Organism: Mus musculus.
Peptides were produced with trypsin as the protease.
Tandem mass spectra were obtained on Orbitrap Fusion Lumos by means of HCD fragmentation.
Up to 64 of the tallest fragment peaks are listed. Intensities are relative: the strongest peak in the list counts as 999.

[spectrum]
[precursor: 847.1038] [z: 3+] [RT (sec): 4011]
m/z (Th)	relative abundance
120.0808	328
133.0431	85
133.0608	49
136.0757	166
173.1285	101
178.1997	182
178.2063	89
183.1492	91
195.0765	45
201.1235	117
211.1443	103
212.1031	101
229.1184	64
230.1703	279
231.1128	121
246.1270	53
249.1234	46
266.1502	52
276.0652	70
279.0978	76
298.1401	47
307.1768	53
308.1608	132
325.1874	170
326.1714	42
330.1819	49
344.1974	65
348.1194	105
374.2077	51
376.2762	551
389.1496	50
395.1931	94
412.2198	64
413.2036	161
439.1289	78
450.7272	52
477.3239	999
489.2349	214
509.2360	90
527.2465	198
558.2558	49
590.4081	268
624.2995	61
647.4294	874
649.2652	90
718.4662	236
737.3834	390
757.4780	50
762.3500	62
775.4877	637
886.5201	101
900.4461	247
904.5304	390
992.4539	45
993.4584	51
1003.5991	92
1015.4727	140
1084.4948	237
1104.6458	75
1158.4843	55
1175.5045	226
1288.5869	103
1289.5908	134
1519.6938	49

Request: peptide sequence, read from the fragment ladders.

From precursor m/z 847.1038 and charge 3+, the neutral mass comes to 2538.290 Da.

The y series goes from the C-terminus, and its starting value is water plus a proton (19.018):
y1 376.2762: +357.2584 = K(+229.16)
y2 477.3239: +101.0477 = T
y3 590.4081: +113.0842 = L/I
y4 647.4294: +57.0213 = G
y5 718.4662: +71.0368 = A
y6 775.4877: +57.0215 = G
y7 904.5304: +129.0427 = E
y8 1003.5991: +99.0687 = V
y9 1104.6458: +101.0467 = T
Remainder from the last y ion to MH+: 1434.65 = a stretch of undetermined residues

Here is the b series, read from the N-terminus and starting from a proton (1.007):
b2 212.1031: +211.0958 = maybe N + P; order not shown
b3 325.1874: +113.0843 = L/I
b4 412.2198: +87.0324 = S
b5 527.2465: +115.0267 = D
b6 624.2995: +97.0530 = P
b7 737.3834: +113.0839 = L/I
b8 900.4461: +163.0627 = Y
b9 1015.4727: +115.0266 = D
b10 1175.5045: +160.0318 = C(+57.02)
b11 1288.5869: +113.0824 = L/I

Between the cleavages of b 1288.5869 and y 1104.6458, by the precursor mass: 147.07 = F

These singly charged ions give only part of the sequence: {211.0958}LSDPLYDC(+57.02)LFTVEGAGLTK(+229.16). Each L may be isoleucine.

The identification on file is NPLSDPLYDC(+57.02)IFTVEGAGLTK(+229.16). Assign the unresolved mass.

Gap 211.0958 -> NP (211.096)
Calculated mass 2538.288 Da; observed 2538.290 Da.

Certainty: secure
Fragment ions:
- 120.08: F immonium
- 133.04: C(cam) immonium
- 136.08: Y immonium
- 173.13: int(LS-CO)
- 183.15: int(PL-CO)
- 195.08: b2-NH3
- 201.12: int(LS)
- 211.14: int(PL)
- 212.10: b2
- 229.12: int(VE)
- 230.17: intact tag
- 231.11: int(FT-H2O)
- 249.12: int(FT)
- 276.07: int(DC(+57.02))
- 279.10: int(YD)
- 307.18: b3-H2O
- 308.16: b3-NH3
- 325.19: b3
- 326.17: int(DPL)
- 374.21: int(PLY)
- 376.28: y1
- 389.15: int(DC(+57.02)I)
- 395.19: b4-NH3
- 412.22: b4
- 413.20: int(PLSD)
- 439.13: int(YDC(+57.02))
- 477.32: y2
- 489.23: int(DPLY)
- 509.24: b5-H2O
- 527.25: b5
- 590.41: y3
- 624.30: b6
- 647.43: y4
- 649.27: int(PLYDC(+57.02))
- 718.47: y5
- 737.38: b7
- 757.48: y6-H2O
- 762.35: int(PLYDC(+57.02)I)
- 775.49: y6
- 886.52: y7-H2O
- 900.45: b8
- 904.53: y7
- 1003.60: y8
- 1015.47: b9
- 1104.65: y9
- 1158.48: b10-NH3
- 1175.50: b10
- 1288.59: b11
- 1289.59: b11 13C